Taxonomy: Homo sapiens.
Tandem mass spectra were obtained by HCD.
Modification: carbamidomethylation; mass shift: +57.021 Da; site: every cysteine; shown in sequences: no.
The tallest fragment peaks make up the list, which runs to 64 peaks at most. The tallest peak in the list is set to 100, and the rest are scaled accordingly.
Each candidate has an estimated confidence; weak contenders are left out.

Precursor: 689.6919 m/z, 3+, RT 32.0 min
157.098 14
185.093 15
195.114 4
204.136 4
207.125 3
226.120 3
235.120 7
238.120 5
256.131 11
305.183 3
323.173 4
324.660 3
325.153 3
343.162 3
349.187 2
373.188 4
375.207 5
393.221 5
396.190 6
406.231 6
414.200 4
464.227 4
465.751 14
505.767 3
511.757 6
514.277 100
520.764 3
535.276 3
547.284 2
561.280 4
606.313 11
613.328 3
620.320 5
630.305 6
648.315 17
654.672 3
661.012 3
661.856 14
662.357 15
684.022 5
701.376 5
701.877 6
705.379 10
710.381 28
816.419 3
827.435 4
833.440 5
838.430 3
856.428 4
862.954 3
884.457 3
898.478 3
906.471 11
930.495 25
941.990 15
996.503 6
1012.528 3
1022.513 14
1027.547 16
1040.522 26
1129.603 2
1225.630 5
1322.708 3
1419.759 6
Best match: SPASAPHPPPTPPQVAETTGK, 0.99
Calculated mass: 2066.0433 Da
Mass error: +5.1 ppm
Intensity explained: 91%
Protein match: Cyclin-J-like protein (CCNJL, Q8IV13)
Residues: 123-143
Species: Homo sapiens
Explained peaks:
157.098 14 a2
185.093 15 b2
195.114 4 internal PP
204.136 4 y2
207.125 3 internal PH-CO
226.120 3 internal PQ
235.120 7 internal PH
238.120 5 b3-H2O
256.131 11 b3
305.183 3 y3
323.173 4 internal PPQ
324.660 3 b7^2
325.153 3 b4-H2O
343.162 3 b4
349.187 2 unknown
373.188 4 b8^2
375.207 5 unknown
393.221 5 unknown
396.190 6 b5-H2O
406.231 6 y4
414.200 4 b5
464.227 4 unknown
465.751 14 y9^2
505.767 3 y10-NH3^2
511.757 6 b11-H2O^2
514.277 100 y10^2
520.764 3 b11^2
535.276 3 y5
547.284 2 unknown
561.280 4 internal PASAPH
606.313 11 y6
613.328 3 y12^2
620.320 5 a7
630.305 6 b7-H2O
648.315 17 b7
654.672 3 unknown
661.012 3 unknown
661.856 14 y13^2
662.357 15 y13^2+i
684.022 5 prec-NH3^3
701.376 5 y14-H2O^2
701.877 6 y14-H2O^2+i
705.379 10 y7
710.381 28 y14^2
816.419 3 y8-NH3
827.435 4 y16^2
833.440 5 y8
838.430 3 unknown
856.428 4 unknown
862.954 3 y17^2
884.457 3 unknown
898.478 3 unknown
906.471 11 y18^2
930.495 25 y9
941.990 15 y19^2
996.503 6 unknown
1012.528 3 a11
1022.513 14 b11-H2O
1027.547 16 y10
1040.522 26 b11
1129.603 2 unknown
1225.630 5 unknown
1322.708 3 y13
1419.759 6 y14